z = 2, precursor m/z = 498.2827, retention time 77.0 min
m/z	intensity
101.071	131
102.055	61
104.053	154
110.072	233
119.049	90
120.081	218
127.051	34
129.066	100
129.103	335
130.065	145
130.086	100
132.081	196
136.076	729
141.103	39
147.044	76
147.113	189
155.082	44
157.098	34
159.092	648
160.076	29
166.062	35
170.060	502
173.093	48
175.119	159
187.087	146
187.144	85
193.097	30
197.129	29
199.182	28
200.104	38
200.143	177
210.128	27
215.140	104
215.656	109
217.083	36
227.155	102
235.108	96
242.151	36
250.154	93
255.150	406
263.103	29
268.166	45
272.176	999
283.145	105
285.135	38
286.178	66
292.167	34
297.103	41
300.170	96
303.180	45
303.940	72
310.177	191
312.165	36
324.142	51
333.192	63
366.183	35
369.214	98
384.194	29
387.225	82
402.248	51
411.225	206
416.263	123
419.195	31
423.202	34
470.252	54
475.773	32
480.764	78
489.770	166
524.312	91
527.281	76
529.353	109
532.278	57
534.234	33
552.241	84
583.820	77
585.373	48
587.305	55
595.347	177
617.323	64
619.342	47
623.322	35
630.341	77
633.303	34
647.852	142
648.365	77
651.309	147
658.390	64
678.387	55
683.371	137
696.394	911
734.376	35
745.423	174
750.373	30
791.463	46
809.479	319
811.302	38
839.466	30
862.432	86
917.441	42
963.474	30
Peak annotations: y1-H2O = 129.103; y1-NH3 = 130.086; imm. Y = 136.076; y1 = 147.113; internal-TA-H2O = 155.082; imm. W = 159.092; internal-TA = 173.093; internal-IT-CO = 187.144; internal-IT-H2O = 197.129; internal-IT = 215.140; internal-ITA-H2O = 268.166; a2 = 272.176; internal-ITA = 286.178; y2-H2O = 292.167; b2 = 300.170; y2 = 310.177; internal-TALT = 387.225; y3 = 411.225; precursor-NH3²⁺ = 489.770; y4 = 524.312; y5 = 595.347; y6-H2O = 678.387; y6 = 696.394; y7-H2O = 791.463; y7 = 809.479
ID: WITALTYK
How sure: 0.99
Modifications: none | Formula: C49H74N10O12 | Precursor error: +2.1 ppm | Intensity explained: 47% | Backbone bonds with an ion: 7 of 7
Apparently also in the isolation window: EGHVEVVSELLQR [z=3] - y1 = 175.119; y2 = 303.180; y3 = 416.263; b4 = 423.202; b5 = 552.241; b6 = 651.309; y5 = 658.390; y6 = 745.423

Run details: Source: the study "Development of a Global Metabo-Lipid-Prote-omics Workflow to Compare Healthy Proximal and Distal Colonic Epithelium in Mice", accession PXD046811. The sample material stems from Mus musculus. Proximal and distal colonic epithelium of healthy wild-type mice were compared using a combined metabolomics, lipidomics and proteomics workflow. Each colon region was sampled from four mice in three biopsies each. The proteomics data are label-free. Experimental condition: genotype: wild type; health: healthy. Protease used: trypsin. The mass spectrometer used was Q Exactive HF-X, with HCD as the fragmentation method.